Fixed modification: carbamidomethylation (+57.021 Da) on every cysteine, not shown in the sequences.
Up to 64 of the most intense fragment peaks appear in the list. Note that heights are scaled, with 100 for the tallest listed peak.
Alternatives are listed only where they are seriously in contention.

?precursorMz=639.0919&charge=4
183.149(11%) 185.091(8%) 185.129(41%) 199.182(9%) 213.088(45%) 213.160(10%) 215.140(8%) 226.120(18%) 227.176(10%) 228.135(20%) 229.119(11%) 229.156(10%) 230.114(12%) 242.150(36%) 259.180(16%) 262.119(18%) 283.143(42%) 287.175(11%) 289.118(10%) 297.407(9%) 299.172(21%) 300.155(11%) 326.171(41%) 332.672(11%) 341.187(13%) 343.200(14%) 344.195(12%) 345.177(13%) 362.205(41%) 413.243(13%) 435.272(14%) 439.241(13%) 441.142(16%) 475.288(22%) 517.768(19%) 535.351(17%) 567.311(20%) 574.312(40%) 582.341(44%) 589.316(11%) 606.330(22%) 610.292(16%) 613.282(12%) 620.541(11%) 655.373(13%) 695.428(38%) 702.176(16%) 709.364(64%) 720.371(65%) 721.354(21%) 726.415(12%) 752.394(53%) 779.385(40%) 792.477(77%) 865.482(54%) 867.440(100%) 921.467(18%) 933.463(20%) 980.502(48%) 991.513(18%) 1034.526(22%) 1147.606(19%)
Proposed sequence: KHSEQVPDILQLNAIFNMLNTK 90%
Mods: none | Chemical formula: C113H185N31O34S | Order not shown by the fragments: K1-Q5, P7-I9, Q11-I15, N20-K22
Identified fragments: {"y7": 867.44, "y6": 720.37, "b6": 709.36, "internal PDI": 326.17, "y3": 362.21, "b10++": 574.31, "b9": 1034.53, "y5": 606.33, "y4": 475.29, "internal LNA": 299.17, "internal PDILQ": 567.31, "b10": 1147.61, "b9++": 517.77, "b5": 610.29, "y3-NH3": 345.18, "y3-H2O": 344.20}

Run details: Biological source: Homo sapiens. Experimental condition: material: colon mucosa biopsy (sigmoid); clinical group: ulcerative colitis (non-inflamed tissue); method: nanoLC C18, Q Exactive Plus, positive DDA, label-free. Proteins were subjected to digestion with trypsin. Dissociation method: HCD.